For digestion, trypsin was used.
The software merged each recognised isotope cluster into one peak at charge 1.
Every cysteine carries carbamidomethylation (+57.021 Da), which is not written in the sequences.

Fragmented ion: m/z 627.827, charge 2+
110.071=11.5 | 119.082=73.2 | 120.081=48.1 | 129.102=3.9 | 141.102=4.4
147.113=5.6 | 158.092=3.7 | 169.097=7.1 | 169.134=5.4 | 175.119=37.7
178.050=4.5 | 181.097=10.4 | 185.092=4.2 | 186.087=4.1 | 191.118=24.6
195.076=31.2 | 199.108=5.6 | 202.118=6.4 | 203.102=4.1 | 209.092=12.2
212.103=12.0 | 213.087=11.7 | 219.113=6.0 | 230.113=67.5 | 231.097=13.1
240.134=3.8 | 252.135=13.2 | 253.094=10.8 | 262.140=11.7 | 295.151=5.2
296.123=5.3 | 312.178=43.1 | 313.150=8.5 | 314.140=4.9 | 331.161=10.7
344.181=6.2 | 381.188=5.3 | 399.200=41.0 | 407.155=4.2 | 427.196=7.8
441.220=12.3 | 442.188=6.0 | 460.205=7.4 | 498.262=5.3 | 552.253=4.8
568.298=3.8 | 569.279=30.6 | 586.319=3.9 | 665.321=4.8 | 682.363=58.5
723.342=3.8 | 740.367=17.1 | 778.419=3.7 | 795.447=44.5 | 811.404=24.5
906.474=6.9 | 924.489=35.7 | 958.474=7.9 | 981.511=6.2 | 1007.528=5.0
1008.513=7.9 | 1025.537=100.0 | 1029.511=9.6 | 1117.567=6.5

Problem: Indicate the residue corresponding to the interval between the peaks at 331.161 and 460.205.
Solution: The observed gap, 129.044, agrees with the residue mass of glutamate (E), 129.043.

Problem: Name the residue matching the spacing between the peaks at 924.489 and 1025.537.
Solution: Between the peaks lies a gap of 101.048, matching threonine (T), for which the residue mass is 101.048.

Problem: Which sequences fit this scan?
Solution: TQTEILQEHR
Posterior probability: 99%
Other possibilities: n/a

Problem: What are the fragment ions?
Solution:
* 110.07 = imm H
* 158.09 = y1-NH3
* 175.12 = y1
* 202.12 = a2
* 203.10 = TE-CO internal
* 212.10 = b2-H2O
* 213.09 = b2-NH3
* 230.11 = b2
* 231.10 = TE internal
* 295.15 = y2-NH3
* 312.18 = y2
* 313.15 = b3-H2O
* 331.16 = b3
* 344.18 = TEI internal
* 441.22 = y3
* 460.21 = b4
* 552.25 = y4-NH3
* 568.30 = y9-H2O²⁺
* 569.28 = y4
* 682.36 = y5
* 778.42 = y6-NH3
* 795.45 = y6
* 906.47 = y7-H2O
* 924.49 = y7
* 1007.53 = y8-H2O
* 1008.51 = y8-NH3
* 1025.54 = y8